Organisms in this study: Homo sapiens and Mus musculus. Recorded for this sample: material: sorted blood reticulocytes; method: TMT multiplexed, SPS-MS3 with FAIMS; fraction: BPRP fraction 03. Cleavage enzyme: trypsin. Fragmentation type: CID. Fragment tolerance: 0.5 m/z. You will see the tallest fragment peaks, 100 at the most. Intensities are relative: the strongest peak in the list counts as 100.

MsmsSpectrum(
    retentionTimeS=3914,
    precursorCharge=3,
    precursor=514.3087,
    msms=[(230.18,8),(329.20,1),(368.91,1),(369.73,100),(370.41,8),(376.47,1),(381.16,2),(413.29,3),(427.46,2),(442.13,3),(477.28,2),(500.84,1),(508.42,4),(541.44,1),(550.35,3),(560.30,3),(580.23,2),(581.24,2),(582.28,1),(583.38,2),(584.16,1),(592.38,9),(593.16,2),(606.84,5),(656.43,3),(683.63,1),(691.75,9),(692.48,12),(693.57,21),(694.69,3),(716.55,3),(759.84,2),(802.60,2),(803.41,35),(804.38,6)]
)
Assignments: {"b5++": 413.29, "precursor-H2O+++": 508.42, "y8++": 550.35, "y3": 560.30, "y9++": 606.84, "y5": 716.55}
Top candidate: [+229.1629]-VIVFDGVPSK[+229.1629] and a sodium ion in place of a proton (+21.982 Da), position not fixed by the fragments
Assignment confidence: 40%
Alternative assignments: -